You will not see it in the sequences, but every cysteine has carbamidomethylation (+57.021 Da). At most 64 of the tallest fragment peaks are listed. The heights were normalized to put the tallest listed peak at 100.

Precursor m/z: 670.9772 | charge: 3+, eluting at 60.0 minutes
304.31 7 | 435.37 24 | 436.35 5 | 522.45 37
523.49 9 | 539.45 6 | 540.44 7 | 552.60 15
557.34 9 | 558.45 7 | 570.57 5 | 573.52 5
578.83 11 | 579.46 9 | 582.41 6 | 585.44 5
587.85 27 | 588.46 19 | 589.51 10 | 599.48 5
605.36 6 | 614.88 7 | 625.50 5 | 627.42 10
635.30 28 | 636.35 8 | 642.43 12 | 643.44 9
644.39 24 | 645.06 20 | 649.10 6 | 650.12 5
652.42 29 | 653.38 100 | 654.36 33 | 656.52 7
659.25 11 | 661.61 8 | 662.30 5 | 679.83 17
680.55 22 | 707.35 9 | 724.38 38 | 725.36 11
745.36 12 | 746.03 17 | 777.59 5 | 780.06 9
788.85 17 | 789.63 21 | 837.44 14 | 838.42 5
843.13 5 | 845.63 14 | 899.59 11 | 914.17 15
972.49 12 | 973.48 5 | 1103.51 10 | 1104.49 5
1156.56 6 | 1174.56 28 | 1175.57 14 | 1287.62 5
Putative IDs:
- ALTEDEELAMAIAMSMER - 0.99
Mods: none
Molecular formula: C82H139N21O31S3
Monoisotopic mass: 2009.9108 Da
Precursor mass error: -0.5 ppm
Matched intensity: 65%
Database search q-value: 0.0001
Source protein: Uncharacterized protein (CHLRE_03g191150v5, A8IRX8)
Protein's organism: Chlamydomonas reinhardtii
Precursor neutral mass: 2009.910 Da
Stretches of unproven order: A1-L2, T3-E6, E7-A9, E17-R18
Marked peaks:
  304.31 y2
  435.37 y3
  522.45 y4
  653.38 y5
  724.38 y6
  837.44 y7
  914.17 y16++
  659.25 b6
  972.49 b9
  1103.51 b10
  552.60 b10++
  1174.56 b11
  587.85 b11++
  1287.62 b12
  644.39 b12++
  679.83 b13++
  745.36 b14++
  788.85 b15++
  707.35 y6-NH3
  1156.56 b11-H2O
  578.83 b11-H2O++
  780.06 b15-H2O++
  845.63 b16-H2O++
  635.30 y5-H2O or b12-H2O++
  436.35 y3 M+1
  523.49 y4 M+1
  654.36 y5 M+1
  725.36 y6 M+1
  838.42 y7 M+1
  973.48 b9 M+1
  1104.49 b10 M+1
  1175.57 b11 M+1

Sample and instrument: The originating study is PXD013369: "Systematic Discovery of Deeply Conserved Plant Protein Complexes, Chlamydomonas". organism=Chlamydomonas reinhardtii. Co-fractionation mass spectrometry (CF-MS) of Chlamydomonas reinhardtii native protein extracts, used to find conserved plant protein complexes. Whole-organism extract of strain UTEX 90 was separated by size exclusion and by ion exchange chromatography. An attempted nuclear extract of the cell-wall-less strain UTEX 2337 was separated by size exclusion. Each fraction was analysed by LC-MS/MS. Sample conditions: run type: fraction series; material: whole cells; fraction: 50. Enzyme: trypsin. Ions fragmented via CID. MS2 resolution: low (0.5 m/z tolerance).